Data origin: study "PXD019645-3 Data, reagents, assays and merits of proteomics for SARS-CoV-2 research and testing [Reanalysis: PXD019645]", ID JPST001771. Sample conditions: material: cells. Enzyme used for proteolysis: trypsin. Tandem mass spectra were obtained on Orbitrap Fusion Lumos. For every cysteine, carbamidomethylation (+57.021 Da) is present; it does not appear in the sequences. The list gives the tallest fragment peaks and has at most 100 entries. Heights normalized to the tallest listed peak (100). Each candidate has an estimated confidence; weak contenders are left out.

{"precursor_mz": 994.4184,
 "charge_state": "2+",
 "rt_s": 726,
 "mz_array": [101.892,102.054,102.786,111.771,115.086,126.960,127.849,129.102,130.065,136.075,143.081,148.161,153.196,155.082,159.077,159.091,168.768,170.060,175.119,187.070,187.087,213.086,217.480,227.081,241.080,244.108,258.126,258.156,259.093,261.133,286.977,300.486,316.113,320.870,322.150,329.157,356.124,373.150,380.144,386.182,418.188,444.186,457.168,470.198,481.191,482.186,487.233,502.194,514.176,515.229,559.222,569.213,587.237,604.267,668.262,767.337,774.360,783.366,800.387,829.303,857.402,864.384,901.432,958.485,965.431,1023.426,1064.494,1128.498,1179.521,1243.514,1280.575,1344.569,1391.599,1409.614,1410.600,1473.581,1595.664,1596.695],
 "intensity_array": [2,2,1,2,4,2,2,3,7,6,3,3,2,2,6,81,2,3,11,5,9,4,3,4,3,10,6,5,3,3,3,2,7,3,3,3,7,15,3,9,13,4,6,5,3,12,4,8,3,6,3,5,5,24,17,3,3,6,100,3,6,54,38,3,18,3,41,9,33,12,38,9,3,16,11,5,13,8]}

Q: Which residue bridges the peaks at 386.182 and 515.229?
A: A residue mass of 129.043, that of glutamate (E), matches the observed gap of 129.047.

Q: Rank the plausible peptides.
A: AAWGEETDYTPVWCM(ox)R
Reliability: near certain, 99%

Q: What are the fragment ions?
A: immonium E (102.054); a2 (115.086); immonium Y (136.075); b2 (143.081); immonium W (159.091); y1 (175.119); y2-CH4SO (258.156); internal GEE (316.113); y2 (322.150); b3 (329.157); internal WGE (373.150); internal TDY (380.144); b4 (386.182); y3-CH4SO (418.188); internal AWGE (444.186); internal TDYT (481.191); y3 (482.186); a5 (487.233); internal WGEE (502.194); b5 (515.229); y4-CH4SO (604.267); y4 (668.262); y5 (767.337); y6-CH4SO (800.387); y6 (864.384); y7-CH4SO (901.432); y7 (965.431); b9 (1023.426); y8-CH4SO (1064.494); y8 (1128.498); y9-CH4SO (1179.521); y9 (1243.514); y10-CH4SO (1280.575); y10 (1344.569); y11-CH4SO (1409.614)

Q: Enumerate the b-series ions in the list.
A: b2, b3, b4, b5 and b9.

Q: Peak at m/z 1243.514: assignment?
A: It is y9 at m/z 1243.514: the last 9 residues (DYTPVWCMR), charge 1+.

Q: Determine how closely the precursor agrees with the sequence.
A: By calculation the m/z is 994.4193, which means an error of -0.9 ppm.